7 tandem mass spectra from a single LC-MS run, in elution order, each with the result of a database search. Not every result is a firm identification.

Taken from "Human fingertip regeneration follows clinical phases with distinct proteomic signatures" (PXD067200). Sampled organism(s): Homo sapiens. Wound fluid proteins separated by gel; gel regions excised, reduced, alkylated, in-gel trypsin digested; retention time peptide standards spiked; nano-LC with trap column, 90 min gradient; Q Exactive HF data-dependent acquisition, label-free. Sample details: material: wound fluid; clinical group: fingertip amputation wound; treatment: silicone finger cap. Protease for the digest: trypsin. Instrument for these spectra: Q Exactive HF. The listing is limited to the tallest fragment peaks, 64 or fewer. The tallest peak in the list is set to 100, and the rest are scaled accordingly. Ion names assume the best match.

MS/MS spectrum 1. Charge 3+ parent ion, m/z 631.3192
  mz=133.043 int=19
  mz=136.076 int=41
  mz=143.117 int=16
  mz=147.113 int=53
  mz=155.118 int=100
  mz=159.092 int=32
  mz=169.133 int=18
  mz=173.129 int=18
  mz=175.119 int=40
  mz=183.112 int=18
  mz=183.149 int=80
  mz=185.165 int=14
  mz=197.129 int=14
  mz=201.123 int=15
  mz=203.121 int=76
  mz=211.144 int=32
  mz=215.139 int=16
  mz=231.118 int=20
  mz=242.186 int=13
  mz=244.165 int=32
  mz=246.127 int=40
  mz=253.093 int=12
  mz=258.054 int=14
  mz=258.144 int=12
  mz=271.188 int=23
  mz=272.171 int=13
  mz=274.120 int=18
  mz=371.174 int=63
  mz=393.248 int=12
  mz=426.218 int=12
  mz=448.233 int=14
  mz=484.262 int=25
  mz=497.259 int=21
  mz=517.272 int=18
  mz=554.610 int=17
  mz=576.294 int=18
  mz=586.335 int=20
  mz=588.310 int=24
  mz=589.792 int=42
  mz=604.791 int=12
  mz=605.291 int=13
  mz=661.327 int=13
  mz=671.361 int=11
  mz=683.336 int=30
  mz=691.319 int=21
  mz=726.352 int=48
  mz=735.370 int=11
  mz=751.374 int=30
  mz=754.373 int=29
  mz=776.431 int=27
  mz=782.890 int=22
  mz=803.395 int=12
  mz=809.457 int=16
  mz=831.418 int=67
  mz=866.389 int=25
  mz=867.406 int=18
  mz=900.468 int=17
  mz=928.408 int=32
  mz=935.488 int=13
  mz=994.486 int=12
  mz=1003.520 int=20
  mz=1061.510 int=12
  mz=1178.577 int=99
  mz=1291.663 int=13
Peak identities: y1 at 175.119, y4 at 517.272, y5 at 588.310, y6 at 751.374, y7 at 866.389, y8 at 994.486, y10 at 1178.577, y10(2+) at 589.792, y11 at 1291.663, y12(2+) at 726.352, y13(2+) at 782.890, y14(2+) at 831.418, b2 at 231.118, a2 at 203.121, internal PIC[Carbamidomethyl] at 371.174, internal PIC[Carbamidomethyl]L at 484.262, C(cam) immonium at 133.043, Y immonium at 136.076
Leading candidate: VMPIC[Carbamidomethyl]LPSKDYAE[Carbamidomethyl]VGR [0.70]

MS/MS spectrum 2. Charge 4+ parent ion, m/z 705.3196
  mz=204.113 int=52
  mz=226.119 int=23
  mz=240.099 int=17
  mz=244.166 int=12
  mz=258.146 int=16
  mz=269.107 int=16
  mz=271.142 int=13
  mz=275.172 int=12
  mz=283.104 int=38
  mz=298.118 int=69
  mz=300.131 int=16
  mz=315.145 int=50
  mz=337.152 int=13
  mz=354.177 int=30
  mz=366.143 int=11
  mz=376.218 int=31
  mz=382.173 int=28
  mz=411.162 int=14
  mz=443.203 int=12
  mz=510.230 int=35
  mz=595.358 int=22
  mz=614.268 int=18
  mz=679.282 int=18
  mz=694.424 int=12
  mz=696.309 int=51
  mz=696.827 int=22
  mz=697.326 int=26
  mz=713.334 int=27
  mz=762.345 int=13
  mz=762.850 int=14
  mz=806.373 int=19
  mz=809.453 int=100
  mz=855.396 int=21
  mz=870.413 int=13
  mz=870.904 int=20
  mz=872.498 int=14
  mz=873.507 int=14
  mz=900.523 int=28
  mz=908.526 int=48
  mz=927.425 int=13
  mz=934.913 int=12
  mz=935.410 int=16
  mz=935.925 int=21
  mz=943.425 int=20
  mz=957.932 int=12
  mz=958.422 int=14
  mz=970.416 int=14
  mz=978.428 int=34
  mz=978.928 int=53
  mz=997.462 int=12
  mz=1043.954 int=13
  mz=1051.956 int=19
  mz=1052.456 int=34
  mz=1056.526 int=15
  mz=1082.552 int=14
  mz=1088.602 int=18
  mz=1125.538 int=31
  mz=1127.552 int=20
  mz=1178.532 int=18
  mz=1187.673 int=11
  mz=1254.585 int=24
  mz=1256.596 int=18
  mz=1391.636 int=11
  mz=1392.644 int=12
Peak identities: y2 at 275.172, y3 at 376.218, y6 at 806.373, y7 at 943.425, y8 at 1056.526, y9 at 1127.552, y10 at 1256.596, y11(2+) at 697.326, y12(2+) at 762.850, y15(2+) at 935.925, b2 at 315.145, y2-NH3 at 258.146, y16-H2O(2+) at 970.416, y17-H2O(2+) at 1043.954, b2-NH3 at 298.118, b6-H2O at 696.309
Leading candidate: WQEGNVFSC[Carbamidomethyl]SVMHEALHNH[Oxidation]YTQK [0.70]

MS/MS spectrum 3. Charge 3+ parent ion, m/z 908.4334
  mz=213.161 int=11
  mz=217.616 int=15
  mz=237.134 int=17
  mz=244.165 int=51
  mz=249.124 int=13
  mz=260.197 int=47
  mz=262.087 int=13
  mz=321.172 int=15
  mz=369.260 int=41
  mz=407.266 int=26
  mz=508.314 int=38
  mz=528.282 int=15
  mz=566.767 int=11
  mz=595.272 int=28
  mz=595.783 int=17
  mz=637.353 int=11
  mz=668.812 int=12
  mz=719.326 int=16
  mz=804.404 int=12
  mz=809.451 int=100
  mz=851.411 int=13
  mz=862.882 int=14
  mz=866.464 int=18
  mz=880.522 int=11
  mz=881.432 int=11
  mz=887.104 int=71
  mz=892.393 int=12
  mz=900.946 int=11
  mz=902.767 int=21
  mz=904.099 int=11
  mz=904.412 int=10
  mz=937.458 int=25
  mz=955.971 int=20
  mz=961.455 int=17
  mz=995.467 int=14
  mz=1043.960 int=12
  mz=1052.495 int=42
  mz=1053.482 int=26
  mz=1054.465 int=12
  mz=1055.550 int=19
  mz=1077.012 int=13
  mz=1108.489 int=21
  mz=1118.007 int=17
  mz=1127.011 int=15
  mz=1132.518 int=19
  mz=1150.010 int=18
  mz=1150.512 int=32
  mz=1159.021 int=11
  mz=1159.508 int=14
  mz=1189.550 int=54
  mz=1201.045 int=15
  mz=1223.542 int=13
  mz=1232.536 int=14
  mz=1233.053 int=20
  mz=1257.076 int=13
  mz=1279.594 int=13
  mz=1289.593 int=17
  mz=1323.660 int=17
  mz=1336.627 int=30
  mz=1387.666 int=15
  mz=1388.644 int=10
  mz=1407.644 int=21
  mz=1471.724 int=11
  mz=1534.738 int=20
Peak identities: y2 at 260.197, y3 at 407.266, y4 at 508.314, y5 at 637.353, y7 at 937.458, y8 at 1052.495, y9 at 1189.550, y9(2+) at 595.272, y10 at 1336.627, y10(2+) at 668.812, y11 at 1407.644, b2 at 213.161, b3 at 369.260, b7 at 809.451, b9 at 1055.550, b9(2+) at 528.282, b12 at 1387.666, b13 at 1534.738, b17(2+) at 1043.960, b18(2+) at 1108.489, b19(2+) at 1159.021, b20(2+) at 1232.536, b19-H2O(2+) at 1150.010, b19-NH3(2+) at 1150.512, b20-H2O(2+) at 1223.542, prec-CH4SO(3+) at 887.104, prec-NH3(3+) at 902.767, internal TF at 249.124, internal C[Carbamidomethyl]T at 262.087
Leading candidate: LVRPEVDVM[Oxidation]C[Carbamidomethyl]TAFHDNE[Carbamidomethyl]ETFLK [0.55]; alternatively LVRPEVDVM[Oxidation]C[Carbamidomethyl]TAFH[Carbamidomethyl]DNEETFLK [0.10]
The peaks do not settle the modification site.

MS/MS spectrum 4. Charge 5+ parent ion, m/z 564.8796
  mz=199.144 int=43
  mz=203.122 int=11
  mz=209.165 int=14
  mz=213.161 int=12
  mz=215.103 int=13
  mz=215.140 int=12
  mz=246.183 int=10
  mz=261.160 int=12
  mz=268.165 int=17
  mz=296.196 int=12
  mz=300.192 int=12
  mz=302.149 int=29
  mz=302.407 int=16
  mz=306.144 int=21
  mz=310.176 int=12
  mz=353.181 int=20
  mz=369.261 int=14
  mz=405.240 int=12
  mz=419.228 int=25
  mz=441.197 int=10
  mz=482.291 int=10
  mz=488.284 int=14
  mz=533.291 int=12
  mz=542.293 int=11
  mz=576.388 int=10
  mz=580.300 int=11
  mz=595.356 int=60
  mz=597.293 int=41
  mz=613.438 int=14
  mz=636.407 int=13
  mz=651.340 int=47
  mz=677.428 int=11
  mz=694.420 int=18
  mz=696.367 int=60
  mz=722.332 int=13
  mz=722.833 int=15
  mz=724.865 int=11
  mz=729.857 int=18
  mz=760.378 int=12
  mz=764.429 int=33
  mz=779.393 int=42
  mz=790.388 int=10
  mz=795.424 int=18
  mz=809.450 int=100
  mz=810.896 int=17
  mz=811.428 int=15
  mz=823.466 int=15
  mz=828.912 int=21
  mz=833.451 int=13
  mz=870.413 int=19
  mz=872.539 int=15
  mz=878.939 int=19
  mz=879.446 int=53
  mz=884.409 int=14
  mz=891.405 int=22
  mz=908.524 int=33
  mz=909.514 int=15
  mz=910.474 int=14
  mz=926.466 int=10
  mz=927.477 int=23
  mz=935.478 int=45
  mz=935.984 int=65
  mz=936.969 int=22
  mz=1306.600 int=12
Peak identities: none
Leading candidate: unidentified

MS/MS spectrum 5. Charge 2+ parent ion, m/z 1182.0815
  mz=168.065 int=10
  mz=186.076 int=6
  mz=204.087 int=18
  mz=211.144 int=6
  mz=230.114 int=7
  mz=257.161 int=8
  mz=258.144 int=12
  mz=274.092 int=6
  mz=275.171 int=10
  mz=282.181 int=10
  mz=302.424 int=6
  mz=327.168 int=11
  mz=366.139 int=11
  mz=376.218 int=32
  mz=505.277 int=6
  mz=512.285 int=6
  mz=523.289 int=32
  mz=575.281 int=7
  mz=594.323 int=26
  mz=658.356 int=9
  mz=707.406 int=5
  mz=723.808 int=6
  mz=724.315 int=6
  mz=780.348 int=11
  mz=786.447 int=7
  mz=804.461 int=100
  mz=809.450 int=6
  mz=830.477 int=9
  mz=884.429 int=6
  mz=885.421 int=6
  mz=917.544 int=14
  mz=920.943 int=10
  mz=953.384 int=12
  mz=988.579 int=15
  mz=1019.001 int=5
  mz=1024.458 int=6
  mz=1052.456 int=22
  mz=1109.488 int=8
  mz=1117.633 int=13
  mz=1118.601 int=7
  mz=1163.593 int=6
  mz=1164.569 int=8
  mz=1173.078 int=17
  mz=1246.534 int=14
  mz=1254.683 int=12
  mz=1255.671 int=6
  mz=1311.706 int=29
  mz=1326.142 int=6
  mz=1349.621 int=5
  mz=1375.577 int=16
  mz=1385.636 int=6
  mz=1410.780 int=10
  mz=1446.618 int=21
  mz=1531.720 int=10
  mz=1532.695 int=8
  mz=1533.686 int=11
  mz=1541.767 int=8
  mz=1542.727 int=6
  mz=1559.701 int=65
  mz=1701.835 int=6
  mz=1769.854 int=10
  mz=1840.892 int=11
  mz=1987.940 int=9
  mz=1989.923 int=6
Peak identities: y2 at 275.171, y3 at 376.218, y4 at 523.289, y5 at 594.323, y6 at 707.406, y7 at 804.461, y8 at 917.544, y9 at 988.579, y10 at 1117.633, y11 at 1254.683, y12 at 1311.706, y13 at 1410.780, y15 at 1701.835, y18(2+) at 1019.001, b3 at 327.168, b5 at 575.281, b8 at 953.384, b9 at 1052.456, b10 at 1109.488, b11 at 1246.534, b12 at 1375.577, b13 at 1446.618, b13(2+) at 723.808, b14 at 1559.701, b14(2+) at 780.348, b16 at 1769.854, b16(2+) at 885.421, b17 at 1840.892, b17(2+) at 920.943, b18 at 1987.940, y2-H2O at 257.161, y2-NH3 at 258.144, y4-H2O at 505.277, y7-H2O at 786.447, a9 at 1024.458, prec-H2O(2+) at 1173.078, internal LP at 211.144, internal TQ at 230.114, internal ALP at 282.181, internal PLAFTQ at 658.356, b13(2+) iso1 at 724.315
Leading candidate: [Delta:H(2)C(2)]-KGDTFSC[Carbamidomethyl]MVGHEALPLAFTQK [0.80]

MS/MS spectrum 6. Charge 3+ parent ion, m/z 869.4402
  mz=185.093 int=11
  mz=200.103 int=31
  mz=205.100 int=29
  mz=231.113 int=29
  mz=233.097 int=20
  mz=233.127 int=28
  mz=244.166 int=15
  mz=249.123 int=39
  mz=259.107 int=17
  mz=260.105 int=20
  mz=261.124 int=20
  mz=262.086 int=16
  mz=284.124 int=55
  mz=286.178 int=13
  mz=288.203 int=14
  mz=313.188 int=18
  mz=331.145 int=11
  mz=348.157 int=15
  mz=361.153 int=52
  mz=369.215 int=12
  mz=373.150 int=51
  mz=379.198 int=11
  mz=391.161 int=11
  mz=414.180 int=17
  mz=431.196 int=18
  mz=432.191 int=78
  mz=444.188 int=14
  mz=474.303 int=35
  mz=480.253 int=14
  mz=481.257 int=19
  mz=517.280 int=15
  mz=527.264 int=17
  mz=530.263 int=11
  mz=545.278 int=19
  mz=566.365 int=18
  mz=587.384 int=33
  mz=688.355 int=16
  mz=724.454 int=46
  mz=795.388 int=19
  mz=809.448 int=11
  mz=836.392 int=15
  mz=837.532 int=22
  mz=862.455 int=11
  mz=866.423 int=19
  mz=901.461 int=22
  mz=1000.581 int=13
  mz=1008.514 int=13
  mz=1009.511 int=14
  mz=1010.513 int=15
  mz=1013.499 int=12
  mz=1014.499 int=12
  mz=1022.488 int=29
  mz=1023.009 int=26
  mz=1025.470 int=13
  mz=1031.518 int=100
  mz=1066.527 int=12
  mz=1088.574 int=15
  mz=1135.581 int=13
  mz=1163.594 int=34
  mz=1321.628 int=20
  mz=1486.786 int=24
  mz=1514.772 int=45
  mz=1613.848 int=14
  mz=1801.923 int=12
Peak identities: y2 at 288.203, y4 at 474.303, y5 at 587.384, y6 at 724.454, y7 at 837.532, y8 at 1000.581, y13 at 1514.772, y14 at 1613.848, y16 at 1801.923, y16(2+) at 901.461, y18(2+) at 1031.518, b2 at 233.097, b3 at 361.153, b4 at 432.191, b5 at 545.278, y18-NH3(2+) at 1023.009, b4-H2O at 414.180, b5-H2O at 527.264, a2 at 205.100, a5 at 517.280, internal QA at 200.103, internal PY-CO at 233.127, internal MQ at 260.105, internal PY at 261.124, internal QAL at 313.188, internal MQA at 331.145, internal PYS at 348.157
Leading candidate: TMQALPYSTVGNS[Formyl]NNYLHLSVLR [0.80]

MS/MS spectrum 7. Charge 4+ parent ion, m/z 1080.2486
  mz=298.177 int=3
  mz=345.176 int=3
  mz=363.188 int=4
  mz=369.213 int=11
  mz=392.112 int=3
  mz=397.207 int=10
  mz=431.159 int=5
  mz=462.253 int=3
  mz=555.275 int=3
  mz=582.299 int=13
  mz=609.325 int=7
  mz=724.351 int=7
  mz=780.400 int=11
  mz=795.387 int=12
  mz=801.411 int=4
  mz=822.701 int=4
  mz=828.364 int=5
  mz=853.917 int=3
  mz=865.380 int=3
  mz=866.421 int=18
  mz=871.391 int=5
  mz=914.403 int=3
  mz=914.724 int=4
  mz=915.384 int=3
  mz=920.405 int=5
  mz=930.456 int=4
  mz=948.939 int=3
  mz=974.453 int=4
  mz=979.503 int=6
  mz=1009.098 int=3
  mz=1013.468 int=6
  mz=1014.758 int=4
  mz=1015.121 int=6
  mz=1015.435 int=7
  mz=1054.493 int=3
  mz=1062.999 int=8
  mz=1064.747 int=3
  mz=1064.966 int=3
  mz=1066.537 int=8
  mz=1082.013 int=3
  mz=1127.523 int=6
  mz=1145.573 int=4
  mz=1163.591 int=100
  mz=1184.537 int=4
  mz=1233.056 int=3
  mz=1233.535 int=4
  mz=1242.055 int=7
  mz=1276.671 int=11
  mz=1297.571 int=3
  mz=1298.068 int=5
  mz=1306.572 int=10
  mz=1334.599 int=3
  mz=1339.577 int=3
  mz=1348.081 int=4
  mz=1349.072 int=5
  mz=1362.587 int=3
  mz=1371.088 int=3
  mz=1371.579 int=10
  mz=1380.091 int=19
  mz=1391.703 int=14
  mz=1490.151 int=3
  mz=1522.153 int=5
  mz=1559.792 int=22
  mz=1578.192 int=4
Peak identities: none
Leading candidate: not identified